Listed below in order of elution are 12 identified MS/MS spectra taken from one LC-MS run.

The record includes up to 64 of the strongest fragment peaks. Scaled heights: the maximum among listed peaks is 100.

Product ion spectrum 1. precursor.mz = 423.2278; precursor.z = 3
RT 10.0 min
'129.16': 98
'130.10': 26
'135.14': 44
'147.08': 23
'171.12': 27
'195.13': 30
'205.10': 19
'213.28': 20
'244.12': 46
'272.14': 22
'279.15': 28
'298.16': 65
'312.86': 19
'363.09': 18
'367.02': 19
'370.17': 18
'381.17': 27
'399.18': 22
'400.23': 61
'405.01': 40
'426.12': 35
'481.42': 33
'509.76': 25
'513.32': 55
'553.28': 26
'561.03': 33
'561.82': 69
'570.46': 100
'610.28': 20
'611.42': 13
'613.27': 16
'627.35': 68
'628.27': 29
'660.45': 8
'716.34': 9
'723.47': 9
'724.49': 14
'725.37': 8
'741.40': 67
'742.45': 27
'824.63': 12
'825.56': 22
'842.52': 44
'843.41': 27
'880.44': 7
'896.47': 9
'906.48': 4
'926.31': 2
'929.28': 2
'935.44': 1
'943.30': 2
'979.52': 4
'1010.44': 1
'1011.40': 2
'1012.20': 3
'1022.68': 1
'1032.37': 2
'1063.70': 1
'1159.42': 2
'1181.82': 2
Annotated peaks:
- 147.08: y1
- 244.12: y2
- 400.23: y3
- 513.32: y4
- 627.35: y5
- 741.40: y6
- 842.52: y7
- 979.52: y8
- 570.46: y10^2+
- 426.12: b4
- 561.03: b10^2+
- 129.16: y1-18
- 481.42: y8-18^2+
- 509.76: y9-18^2+
- 272.14: b3-17
- 628.27: y5 iso1
- 742.45: y6 iso1
- 843.41: y7 iso1
Best candidate: KCGHTNNLRPK
Certainty: very likely
Other candidates: n/a
From protein: Ubiquitin-ribosomal protein eL40 fusion protein (UBA52, P62987)
Position in protein: 114-124

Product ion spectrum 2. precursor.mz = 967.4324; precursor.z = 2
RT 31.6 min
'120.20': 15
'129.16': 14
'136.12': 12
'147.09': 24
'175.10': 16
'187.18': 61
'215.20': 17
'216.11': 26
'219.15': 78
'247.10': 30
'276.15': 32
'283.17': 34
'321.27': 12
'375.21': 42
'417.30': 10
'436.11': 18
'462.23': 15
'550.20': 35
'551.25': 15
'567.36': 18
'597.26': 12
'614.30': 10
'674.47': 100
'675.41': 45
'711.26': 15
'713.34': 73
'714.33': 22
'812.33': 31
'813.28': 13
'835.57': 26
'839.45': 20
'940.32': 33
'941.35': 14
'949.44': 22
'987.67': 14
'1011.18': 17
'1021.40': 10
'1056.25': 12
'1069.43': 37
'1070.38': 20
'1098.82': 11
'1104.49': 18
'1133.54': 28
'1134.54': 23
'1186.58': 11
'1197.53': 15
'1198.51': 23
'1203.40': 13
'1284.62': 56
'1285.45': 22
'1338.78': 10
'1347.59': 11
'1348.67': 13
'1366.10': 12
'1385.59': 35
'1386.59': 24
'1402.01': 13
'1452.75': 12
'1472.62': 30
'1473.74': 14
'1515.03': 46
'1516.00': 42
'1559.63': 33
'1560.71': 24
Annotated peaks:
- 147.09: y1
- 321.27: y3
- 436.11: y4
- 550.20: y5
- 713.34: y6
- 812.33: y7
- 940.32: y8
- 1069.43: y9
- 1197.53: y10
- 1284.62: y11
- 1385.59: y12
- 1472.62: y13
- 1559.63: y14
- 247.10: b2
- 375.21: b3
- 462.23: b4
- 129.16: y1-18
- 1104.49: b10-18
- 219.15: a2
- 120.20: immonium F
- 136.12: immonium Y
- 551.25: y5 iso1
- 714.33: y6 iso1
- 813.28: y7 iso1
- 941.35: y8 iso1
- 1070.38: y9 iso1
- 1285.45: y11 iso1
- 1386.59: y12 iso1
- 1473.74: y13 iso1
- 1560.71: y14 iso1
Best candidate: VFQSSTSQEQVYNDCAK
Certainty: very likely
Other candidates: n/a
From protein: Kinesin-1 heavy chain (KIF5B, P33176)
Position in protein: 51-67

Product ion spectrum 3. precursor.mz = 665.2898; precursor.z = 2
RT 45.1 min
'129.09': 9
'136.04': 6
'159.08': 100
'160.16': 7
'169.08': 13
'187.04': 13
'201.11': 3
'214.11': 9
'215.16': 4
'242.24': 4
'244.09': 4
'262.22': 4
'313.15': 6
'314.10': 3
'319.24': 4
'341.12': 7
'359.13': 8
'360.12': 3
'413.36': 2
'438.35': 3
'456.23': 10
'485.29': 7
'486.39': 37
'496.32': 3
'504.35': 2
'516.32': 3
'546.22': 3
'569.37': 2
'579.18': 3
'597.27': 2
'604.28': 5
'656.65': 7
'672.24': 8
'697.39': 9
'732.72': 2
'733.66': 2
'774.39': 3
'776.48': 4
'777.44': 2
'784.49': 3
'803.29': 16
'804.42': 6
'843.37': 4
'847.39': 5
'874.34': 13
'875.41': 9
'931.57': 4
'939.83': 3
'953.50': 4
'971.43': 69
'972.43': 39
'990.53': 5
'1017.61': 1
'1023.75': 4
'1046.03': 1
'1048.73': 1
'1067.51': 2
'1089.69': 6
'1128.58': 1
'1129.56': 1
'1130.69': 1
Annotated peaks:
- 262.22: y2
- 319.24: y3
- 569.37: y5
- 672.24: y6
- 803.29: y7
- 971.43: y9
- 486.39: y9^2+
- 359.13: b3
- 129.09: y1-18
- 244.09: y2-18
- 953.50: y9-18
- 341.12: b3-18
- 456.23: y4 or b4
- 874.34: y8 or b8
- 159.08: immonium W
- 360.12: b3 iso1
- 804.42: y7 iso1
- 972.43: y9 iso1
Best candidate: DGWPAMCIHGDK
Certainty: very likely
Other candidates: n/a
From protein: Probable ATP-dependent RNA helicase DDX17 (DDX17, Q92841)
Position in protein: 441-452

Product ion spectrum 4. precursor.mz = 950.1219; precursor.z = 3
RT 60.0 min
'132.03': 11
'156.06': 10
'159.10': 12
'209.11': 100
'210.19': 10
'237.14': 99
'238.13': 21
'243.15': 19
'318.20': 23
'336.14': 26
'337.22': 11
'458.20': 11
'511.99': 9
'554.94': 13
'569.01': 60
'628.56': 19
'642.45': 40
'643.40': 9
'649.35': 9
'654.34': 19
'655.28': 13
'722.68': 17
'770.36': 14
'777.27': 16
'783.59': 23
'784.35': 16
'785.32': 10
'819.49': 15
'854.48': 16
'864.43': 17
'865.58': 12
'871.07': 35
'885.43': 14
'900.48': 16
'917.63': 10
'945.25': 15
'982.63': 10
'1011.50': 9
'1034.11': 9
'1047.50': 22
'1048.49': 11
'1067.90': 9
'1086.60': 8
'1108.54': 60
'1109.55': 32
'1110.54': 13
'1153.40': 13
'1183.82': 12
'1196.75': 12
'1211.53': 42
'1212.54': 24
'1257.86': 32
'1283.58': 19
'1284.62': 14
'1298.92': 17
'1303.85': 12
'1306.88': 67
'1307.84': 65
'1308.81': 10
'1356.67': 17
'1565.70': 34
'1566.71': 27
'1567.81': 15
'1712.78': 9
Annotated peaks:
- 649.35: y7
- 777.27: y9
- 864.43: y10
- 1011.50: y11
- 1108.54: y12
- 554.94: y12^2+
- 1211.53: y13
- 1565.70: y17
- 783.59: y17^2+
- 1712.78: y18
- 982.63: y20^2+
- 1183.82: y24^2+
- 1306.88: y26^2+
- 237.14: b2
- 336.14: b3
- 885.43: b8
- 511.99: b9^2+
- 569.01: b10^2+
- 1283.58: b11
- 642.45: b11^2+
- 770.36: b14^2+
- 819.49: b15^2+
- 871.07: b16^2+
- 318.20: b3-18
- 209.11: a2
- 865.58: y10 iso1
- 1109.55: y12 iso1
- 1212.54: y13 iso1
- 1284.62: b11 iso1
- 1566.71: y17 iso1
Best candidate: HVVFTAETHNFPTGVCPFSGATTGTGGR
Certainty: very likely
Other candidates: n/a
From protein: Phosphoribosylformylglycinamidine synthase (PFAS, O15067)
Position in protein: 303-330

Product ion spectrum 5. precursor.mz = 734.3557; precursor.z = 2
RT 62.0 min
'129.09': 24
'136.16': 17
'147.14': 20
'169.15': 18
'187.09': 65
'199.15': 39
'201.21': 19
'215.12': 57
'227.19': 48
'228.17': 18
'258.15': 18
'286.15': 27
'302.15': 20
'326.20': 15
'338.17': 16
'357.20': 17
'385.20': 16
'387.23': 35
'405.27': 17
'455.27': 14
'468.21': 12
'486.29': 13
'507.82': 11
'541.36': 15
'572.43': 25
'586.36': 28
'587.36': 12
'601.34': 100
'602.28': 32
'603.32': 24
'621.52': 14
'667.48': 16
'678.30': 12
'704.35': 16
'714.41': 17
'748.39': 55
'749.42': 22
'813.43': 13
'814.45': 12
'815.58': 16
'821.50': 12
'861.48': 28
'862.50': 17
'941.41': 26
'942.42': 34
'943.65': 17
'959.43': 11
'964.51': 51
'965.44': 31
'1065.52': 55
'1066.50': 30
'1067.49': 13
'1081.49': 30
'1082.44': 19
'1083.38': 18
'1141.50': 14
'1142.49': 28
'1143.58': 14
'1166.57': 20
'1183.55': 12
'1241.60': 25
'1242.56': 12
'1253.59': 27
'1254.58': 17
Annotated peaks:
- 147.14: y1
- 405.27: y3
- 601.34: y5
- 748.39: y6
- 861.48: y7
- 964.51: y8
- 1065.52: y9
- 1166.57: y10
- 1253.59: y11
- 215.12: b2
- 302.15: b3
- 129.09: y1-18
- 258.15: y2-18
- 387.23: y3-18
- 385.20: b4-18
- 187.09: a2
- 486.29: y4-18 or b5-18
- 602.28: y5 iso1
- 749.42: y6 iso1
- 862.50: y7 iso1
- 965.44: y8 iso1
- 1066.50: y9 iso1
- 1254.58: y11 iso1
Best candidate: VDSTTCLFPVEEK
Certainty: very likely
Other candidates: n/a
From protein: Glutamine--fructose-6-phosphate aminotransferase [isomerizing] 1 (GFPT1, Q06210)
Position in protein: 259-271

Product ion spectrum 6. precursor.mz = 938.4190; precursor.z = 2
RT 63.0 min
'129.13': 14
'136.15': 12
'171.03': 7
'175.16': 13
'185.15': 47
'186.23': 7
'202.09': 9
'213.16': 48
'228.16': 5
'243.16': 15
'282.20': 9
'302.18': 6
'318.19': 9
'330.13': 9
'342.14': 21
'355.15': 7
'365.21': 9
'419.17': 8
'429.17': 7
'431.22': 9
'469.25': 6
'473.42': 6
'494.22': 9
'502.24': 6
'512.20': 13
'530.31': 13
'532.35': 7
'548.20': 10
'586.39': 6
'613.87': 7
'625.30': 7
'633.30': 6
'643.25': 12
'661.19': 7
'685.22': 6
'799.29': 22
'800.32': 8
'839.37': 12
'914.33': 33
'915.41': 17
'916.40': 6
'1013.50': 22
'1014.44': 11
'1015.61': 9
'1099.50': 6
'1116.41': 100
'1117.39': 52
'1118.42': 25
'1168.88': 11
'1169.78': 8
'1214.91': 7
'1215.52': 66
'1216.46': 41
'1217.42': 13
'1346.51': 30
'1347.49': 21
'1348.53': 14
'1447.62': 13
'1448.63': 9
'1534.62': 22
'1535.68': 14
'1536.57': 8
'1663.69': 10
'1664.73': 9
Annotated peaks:
- 175.16: y1
- 469.25: y3
- 685.22: y5
- 799.29: y6
- 914.33: y7
- 1013.50: y8
- 1116.41: y9
- 1215.52: y10
- 1346.51: y11
- 1447.62: y12
- 1534.62: y13
- 1663.69: y14
- 213.16: b2
- 342.14: b3
- 429.17: b4
- 530.31: b5
- 661.19: b6
- 1099.50: y9-17
- 512.20: b5-18
- 643.25: b6-18
- 185.15: a2
- 502.24: a5
- 633.30: a6
- 136.15: immonium Y
- 800.32: y6 iso1
- 915.41: y7 iso1
- 1014.44: y8 iso1
- 1117.39: y9 iso1
- 1216.46: y10 iso1
- 1347.49: y11 iso1
- 1448.63: y12 iso1
- 1535.68: y13 iso1
- 1664.73: y14 iso1
Best candidate: VLESTMVCVDNSEYMR
Certainty: very likely
Other candidates: n/a
From protein: 26S proteasome non-ATPase regulatory subunit 4 (PSMD4, P55036)
Position in protein: 2-17

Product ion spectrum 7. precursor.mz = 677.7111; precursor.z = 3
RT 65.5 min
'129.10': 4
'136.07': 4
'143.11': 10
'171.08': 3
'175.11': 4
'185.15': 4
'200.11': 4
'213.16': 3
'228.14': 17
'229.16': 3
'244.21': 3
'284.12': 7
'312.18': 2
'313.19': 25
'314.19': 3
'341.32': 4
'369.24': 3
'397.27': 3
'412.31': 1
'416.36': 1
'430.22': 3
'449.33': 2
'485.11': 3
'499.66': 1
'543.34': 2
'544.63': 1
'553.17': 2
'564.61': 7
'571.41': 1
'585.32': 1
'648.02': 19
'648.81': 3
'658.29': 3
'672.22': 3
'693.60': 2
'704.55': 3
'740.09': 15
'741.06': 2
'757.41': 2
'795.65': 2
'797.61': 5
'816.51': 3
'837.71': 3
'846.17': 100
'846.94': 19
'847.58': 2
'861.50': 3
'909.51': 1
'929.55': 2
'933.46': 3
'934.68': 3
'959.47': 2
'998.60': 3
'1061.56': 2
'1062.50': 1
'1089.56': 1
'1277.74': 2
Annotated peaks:
- 175.11: y1
- 648.02: y12^2+
- 704.55: y13^2+
- 740.09: y14^2+
- 797.61: y15^2+
- 846.17: y16^2+
- 171.08: b2
- 228.14: b3
- 341.32: b4
- 816.51: b9-18
- 143.11: a2
- 200.11: a3
Best candidate: LGGIPDALPTVAAPRPVCQR
Certainty: very likely
Other candidates: n/a
From protein: Programmed cell death protein 2-like (PDCD2L, Q9BRP1)
Position in protein: 32-51

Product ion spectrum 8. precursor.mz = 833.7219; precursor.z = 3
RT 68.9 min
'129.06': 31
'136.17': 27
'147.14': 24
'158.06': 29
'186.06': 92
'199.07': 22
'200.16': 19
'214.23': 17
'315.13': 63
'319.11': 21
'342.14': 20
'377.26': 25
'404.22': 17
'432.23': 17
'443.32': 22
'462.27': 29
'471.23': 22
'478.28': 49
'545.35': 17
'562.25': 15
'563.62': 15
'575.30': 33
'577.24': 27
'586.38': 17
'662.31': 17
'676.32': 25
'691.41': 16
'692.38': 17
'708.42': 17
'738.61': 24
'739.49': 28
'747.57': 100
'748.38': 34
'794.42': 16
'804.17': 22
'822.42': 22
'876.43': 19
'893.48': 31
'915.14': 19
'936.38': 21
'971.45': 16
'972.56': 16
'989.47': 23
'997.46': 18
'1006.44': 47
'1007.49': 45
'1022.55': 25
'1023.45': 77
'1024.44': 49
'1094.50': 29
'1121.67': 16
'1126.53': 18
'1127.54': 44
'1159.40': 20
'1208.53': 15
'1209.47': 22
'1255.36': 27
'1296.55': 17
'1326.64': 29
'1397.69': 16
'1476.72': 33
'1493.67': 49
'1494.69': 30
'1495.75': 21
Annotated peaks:
- 147.14: y1
- 377.26: y3
- 478.28: y4
- 577.24: y5
- 708.42: y6
- 822.42: y7
- 936.38: y8
- 1023.45: y9
- 1094.50: y10
- 1208.53: y11
- 1493.67: y14
- 747.57: y14^2+
- 804.17: y15^2+
- 186.06: b2
- 315.13: b3
- 462.27: b4
- 575.30: b5
- 676.32: b6
- 893.48: b8
- 1006.44: b9
- 1476.72: b14
- 129.06: y1-18
- 691.41: y6-17
- 876.43: b8-17
- 989.47: b9-17
- 158.06: a2
- 1024.44: y9 iso1
- 1494.69: y14 iso1
Best candidate: NAEFLTCNIPTSNASNNMVTTEK
Certainty: very likely
Other candidates: n/a
From protein: Double-stranded RNA-specific adenosine deaminase (ADAR, P55265)
Position in protein: 386-408

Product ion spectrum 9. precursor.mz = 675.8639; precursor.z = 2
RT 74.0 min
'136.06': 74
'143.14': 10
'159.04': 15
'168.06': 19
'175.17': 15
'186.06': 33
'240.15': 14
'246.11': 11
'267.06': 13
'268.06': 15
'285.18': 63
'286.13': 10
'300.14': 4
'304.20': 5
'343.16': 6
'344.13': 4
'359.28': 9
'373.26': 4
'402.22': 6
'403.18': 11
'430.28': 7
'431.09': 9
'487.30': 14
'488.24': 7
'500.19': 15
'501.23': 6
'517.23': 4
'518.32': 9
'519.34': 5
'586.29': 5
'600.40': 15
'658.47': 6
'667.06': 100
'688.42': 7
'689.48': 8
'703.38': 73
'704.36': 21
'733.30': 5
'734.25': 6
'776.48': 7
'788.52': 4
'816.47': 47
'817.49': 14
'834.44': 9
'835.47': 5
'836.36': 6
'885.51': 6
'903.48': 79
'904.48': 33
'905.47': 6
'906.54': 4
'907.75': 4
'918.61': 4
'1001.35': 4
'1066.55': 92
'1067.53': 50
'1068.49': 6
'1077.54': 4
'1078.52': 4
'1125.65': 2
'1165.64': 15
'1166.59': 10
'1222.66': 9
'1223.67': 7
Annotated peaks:
- 175.17: y1
- 246.11: y2
- 359.28: y3
- 487.30: y4
- 600.40: y5
- 703.38: y6
- 816.47: y7
- 903.48: y8
- 1066.55: y9
- 1165.64: y10
- 1222.66: y11
- 186.06: b2
- 285.18: b3
- 885.51: y8-18
- 168.06: b2-18
- 267.06: b3-18
- 268.06: b3-17
- 430.28: b4-18
- 431.09: b4-17
- 517.23: b5-18
- 518.32: b5-17
- 733.30: b7-18
- 734.25: b7-17
- 836.36: a8
- 1077.54: a10
- 667.06: prec-18^2+
- 136.06: immonium Y
- 704.36: y6 iso1
- 817.49: y7 iso1
- 904.48: y8 iso1
- 1067.53: y9 iso1
- 1166.59: y10 iso1
- 1223.67: y11 iso1
Best candidate: QGVYSICLQLAR
Certainty: very likely
Other candidates: n/a
From protein: Ubiquitin carboxyl-terminal hydrolase 24 (USP24, Q9UPU5)
Position in protein: 1233-1244

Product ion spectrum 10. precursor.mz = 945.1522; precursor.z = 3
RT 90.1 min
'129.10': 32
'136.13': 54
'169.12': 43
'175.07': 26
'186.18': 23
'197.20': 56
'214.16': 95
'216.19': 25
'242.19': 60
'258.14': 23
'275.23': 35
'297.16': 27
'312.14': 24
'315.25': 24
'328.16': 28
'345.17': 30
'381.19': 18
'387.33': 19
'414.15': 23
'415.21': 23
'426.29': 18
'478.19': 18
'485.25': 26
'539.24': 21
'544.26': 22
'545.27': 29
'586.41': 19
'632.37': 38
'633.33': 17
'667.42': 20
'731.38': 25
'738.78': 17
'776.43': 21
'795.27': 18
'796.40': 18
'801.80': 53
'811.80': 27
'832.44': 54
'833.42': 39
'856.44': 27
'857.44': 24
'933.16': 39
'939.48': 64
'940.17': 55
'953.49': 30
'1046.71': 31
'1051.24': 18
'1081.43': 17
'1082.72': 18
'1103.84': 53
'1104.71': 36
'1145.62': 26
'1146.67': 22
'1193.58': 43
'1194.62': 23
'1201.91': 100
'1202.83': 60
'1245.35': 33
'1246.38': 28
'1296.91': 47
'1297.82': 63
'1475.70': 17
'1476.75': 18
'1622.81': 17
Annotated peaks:
- 275.23: y2
- 632.37: y5
- 731.38: y6
- 832.44: y7
- 1145.62: y10
- 1475.70: y13
- 738.78: y13^2+
- 1622.81: y14
- 811.80: y14^2+
- 1103.84: y19^2+
- 1201.91: y21^2+
- 801.80: y21^3+
- 1245.35: y22^2+
- 1296.91: y23^2+
- 242.19: b2
- 345.17: b3
- 129.10: y1-18
- 258.14: y2-17
- 328.16: b3-17
- 414.15: b4-18
- 953.49: b9-17
- 1081.43: b10-17
- 1193.58: b11-18
- 214.16: a2
- 939.48: prec-18^3+
- 633.33: y5 iso1
- 1146.67: y10 iso1
- 1476.75: y13 iso1
Best candidate: QLCSPVDNIQIFTNDSLLTVNKDQK
Certainty: very likely
Other candidates: n/a
From protein: Ubiquitin carboxyl-terminal hydrolase 24 (USP24, Q9UPU5)
Position in protein: 993-1017

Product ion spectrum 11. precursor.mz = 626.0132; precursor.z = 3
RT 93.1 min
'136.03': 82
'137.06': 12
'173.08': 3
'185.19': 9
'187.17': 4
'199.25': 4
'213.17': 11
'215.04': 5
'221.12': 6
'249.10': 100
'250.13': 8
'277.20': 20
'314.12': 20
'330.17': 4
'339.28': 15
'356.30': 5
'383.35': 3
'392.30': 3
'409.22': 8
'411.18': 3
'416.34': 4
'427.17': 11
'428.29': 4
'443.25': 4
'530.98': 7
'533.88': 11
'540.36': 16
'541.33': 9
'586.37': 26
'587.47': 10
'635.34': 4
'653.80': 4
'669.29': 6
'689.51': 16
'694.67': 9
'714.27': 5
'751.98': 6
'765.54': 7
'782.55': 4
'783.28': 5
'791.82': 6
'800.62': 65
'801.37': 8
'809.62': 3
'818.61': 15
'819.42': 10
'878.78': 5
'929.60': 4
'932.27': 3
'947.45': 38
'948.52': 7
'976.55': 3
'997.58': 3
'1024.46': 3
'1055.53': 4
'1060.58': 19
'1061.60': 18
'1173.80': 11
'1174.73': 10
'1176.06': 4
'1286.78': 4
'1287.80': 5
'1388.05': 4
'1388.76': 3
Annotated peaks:
- 416.34: y3
- 586.37: y5
- 689.51: y6
- 818.61: y7
- 947.45: y8
- 1060.58: y9
- 530.98: y9^2+
- 1173.80: y10
- 1286.78: y11
- 694.67: y12^2+
- 751.98: y13^2+
- 800.62: y14^2+
- 277.20: b2
- 929.60: b8
- 356.30: b3-18
- 249.10: a2
- 136.03: immonium Y
- 819.42: y7 iso1
- 948.52: y8 iso1
Best candidate: YLPDTLLLEECGLLRK
Certainty: very likely
Other candidates: n/a
From protein: Catechol O-methyltransferase (COMT, P21964)
Position in protein: 197-212

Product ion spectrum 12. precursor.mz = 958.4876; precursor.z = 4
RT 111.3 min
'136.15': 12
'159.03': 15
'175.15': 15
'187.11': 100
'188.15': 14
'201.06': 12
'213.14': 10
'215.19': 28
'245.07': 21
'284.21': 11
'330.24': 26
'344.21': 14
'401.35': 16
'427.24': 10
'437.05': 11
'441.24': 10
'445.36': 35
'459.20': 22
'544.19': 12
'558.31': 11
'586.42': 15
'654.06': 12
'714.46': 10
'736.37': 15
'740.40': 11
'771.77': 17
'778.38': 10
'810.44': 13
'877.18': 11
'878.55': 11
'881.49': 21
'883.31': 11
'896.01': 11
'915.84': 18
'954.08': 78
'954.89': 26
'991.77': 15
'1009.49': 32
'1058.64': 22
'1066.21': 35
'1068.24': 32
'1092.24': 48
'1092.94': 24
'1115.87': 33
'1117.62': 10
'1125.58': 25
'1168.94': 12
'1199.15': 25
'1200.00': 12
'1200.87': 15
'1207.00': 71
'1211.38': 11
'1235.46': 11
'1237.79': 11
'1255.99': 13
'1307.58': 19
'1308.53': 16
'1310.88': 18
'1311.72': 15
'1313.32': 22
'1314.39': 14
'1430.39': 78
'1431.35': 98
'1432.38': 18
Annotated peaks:
- 175.15: y1
- 401.35: y3
- 1068.24: y18^2+
- 1117.62: y19^2+
- 1199.15: y20^2+
- 1255.99: y21^2+
- 1313.32: y22^2+
- 1430.39: y24^2+
- 991.77: y25^3+
- 1092.24: y28^3+
- 215.19: b2
- 330.24: b3
- 459.20: b4
- 558.31: b5
- 441.24: b4-18
- 740.40: b7-18
- 187.11: a2
- 136.15: immonium Y
- 159.03: immonium W
Best candidate: TLDEVTVTIPHDIYVFGTQENSVGDREWLDLLR
Certainty: near certain
Other candidates: n/a
Elemental formula: C171H264N44O56
Intensity explained: 35%
From protein: Phosphatidylinositol 3,4,5-trisphosphate 5-phosphatase 2 (INPPL1, O15357)
Position in protein: 454-486
Residues the ladder does not order: T1-L2, T6-T8, P10-H11, F16-D30

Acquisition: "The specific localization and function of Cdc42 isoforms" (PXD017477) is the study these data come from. The material is from Homo sapiens. Conditions of this sample: strain: HEK; material: cell lysate; extract: GFP-Trap immunoprecipitation, on-bead trypsin/LysC digest; time: 2 days after transfection. Enzyme: trypsin. Acquisition details: instrument Orbitrap Fusion, fragmentation HCD. Fragments were measured at unit resolution, so match them within 0.5 m/z.